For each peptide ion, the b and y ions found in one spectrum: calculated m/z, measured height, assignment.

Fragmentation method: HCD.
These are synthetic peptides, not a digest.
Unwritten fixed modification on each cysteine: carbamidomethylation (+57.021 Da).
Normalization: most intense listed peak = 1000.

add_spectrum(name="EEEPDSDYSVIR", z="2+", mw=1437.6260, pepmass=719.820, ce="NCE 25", peaks=[(1180.548,100,"y10"),(1051.505,830,"y9"),(954.453,100,"y8"),(839.426,170,"y7"),(752.394,110,"y6"),(637.367,150,"y5"),(590.778,60,"y10²⁺"),(526.256,1000,"y9²⁺"),(474.303,140,"y4"),(388.135,150,"b3"),(387.271,60,"y3"),(288.203,110,"y2"),(259.092,200,"b2"),(175.119,80,"y1")])

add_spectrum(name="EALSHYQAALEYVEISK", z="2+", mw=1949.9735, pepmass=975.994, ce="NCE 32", peaks=[(1637.817,30,"y14"),(1604.759,170,"b14"),(1550.785,30,"y13"),(1475.717,130,"b13"),(1413.726,300,"y12"),(1376.648,280,"b12"),(1250.663,240,"y11"),(1213.585,730,"b11"),(1122.604,290,"y10"),(1084.542,360,"b10"),(1051.567,190,"y9"),(980.530,150,"y8"),(971.458,520,"b9"),(911.473,30,"y16²⁺"),(900.421,370,"b8"),(875.954,60,"y15²⁺"),(867.446,200,"y7"),(829.384,320,"b7"),(819.412,170,"y14²⁺"),(775.896,290,"y13²⁺"),(738.403,240,"y6"),(701.325,370,"b6"),(688.828,190,"b12²⁺"),(607.296,450,"b11²⁺"),(575.340,230,"y5"),(542.775,160,"b10²⁺"),(538.262,370,"b5"),(486.233,100,"b9²⁺"),(476.271,520,"y4"),(401.203,40,"b4"),(347.229,450,"y3"),(314.171,110,"b3"),(234.145,1000,"y2"),(201.087,200,"b2"),(147.113,230,"y1")])

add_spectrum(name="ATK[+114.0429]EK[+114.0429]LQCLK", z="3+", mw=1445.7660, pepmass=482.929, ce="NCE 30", peaks=[(1032.551,170,"y7"),(903.508,160,"y6"),(786.410,90,"b5"),(688.372,370,"y9²⁺"),(661.370,1000,"y5"),(637.848,720,"y8²⁺"),(548.286,820,"y4"),(544.273,100,"b4"),(452.258,180,"y6²⁺"),(450.251,60,"b6²⁺"),(420.228,690,"y3"),(415.230,200,"b3"),(331.189,100,"y5²⁺"),(260.197,230,"y2"),(173.092,390,"b2"),(147.113,700,"y1")])

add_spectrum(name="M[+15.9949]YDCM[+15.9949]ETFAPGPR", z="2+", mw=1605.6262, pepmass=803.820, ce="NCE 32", peaks=[(1459.598,20,"y12"),(1296.535,210,"y11"),(1181.508,150,"y10"),(1021.477,120,"y9"),(963.289,20,"b7"),(874.442,340,"y8"),(862.242,20,"b6"),(745.399,380,"y7"),(733.199,20,"b5"),(730.303,20,"y12²⁺"),(644.352,300,"y6"),(591.258,50,"y10²⁺"),(586.164,60,"b4"),(497.283,410,"y5"),(426.246,1000,"y4"),(426.133,180,"b3"),(329.193,80,"y3"),(311.106,210,"b2"),(272.172,50,"y2"),(175.119,20,"y1")])

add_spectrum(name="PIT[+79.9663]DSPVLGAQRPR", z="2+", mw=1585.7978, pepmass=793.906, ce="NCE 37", peaks=[(1195.654,40,"y11"),(1080.627,120,"y10"),(993.595,170,"y9"),(896.542,50,"y8"),(797.474,90,"y7"),(684.390,60,"y6"),(598.331,80,"y11²⁺"),(540.817,1000,"y10²⁺"),(497.301,140,"y9²⁺"),(272.172,140,"y2"),(211.144,80,"b2"),(175.119,150,"y1")])

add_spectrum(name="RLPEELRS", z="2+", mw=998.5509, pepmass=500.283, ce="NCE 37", peaks=[(843.457,150,"y7"),(738.414,260,"b6"),(730.373,640,"y6"),(625.330,1000,"b5"),(504.278,120,"y4"),(496.288,430,"b4"),(447.761,140,"b7²⁺"),(375.235,620,"y3"),(365.690,100,"y6²⁺"),(270.192,220,"b2")])